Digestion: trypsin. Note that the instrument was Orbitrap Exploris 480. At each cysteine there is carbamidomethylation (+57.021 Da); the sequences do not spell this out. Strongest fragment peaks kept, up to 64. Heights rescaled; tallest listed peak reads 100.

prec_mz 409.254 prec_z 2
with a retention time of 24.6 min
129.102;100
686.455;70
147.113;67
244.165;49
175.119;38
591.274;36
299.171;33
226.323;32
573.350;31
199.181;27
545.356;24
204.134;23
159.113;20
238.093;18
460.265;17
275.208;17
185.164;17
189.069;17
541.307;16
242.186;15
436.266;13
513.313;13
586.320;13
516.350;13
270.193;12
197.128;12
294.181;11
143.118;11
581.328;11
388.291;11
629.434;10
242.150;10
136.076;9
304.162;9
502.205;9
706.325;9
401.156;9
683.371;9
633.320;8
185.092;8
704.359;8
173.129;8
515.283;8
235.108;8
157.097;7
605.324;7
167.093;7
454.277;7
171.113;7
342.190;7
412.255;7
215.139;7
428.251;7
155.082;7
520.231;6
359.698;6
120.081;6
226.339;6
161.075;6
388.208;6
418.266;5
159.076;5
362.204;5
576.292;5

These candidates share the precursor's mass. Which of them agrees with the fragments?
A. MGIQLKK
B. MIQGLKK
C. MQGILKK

Selected: A, MGIQLKK. For the b and y ions, the match counts are 7 for A, 4 for B and 4 for C.

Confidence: almost certain
Annotated peaks:
129.102,y1-H2O
147.113,y1
161.075,a2
189.069,b2
275.208,y2
299.171,internal GIQ
388.291,y3
412.255,internal GIQL
516.350,y4
629.434,y5
686.455,y6
Probable co-eluting peptide: RLPSSPASPSPK/3 at m/z 408.56, with y2 244.165, b2 270.193, y4 428.251, b4 454.277, y5 515.283, b5 541.307, y6 586.320, y7 683.371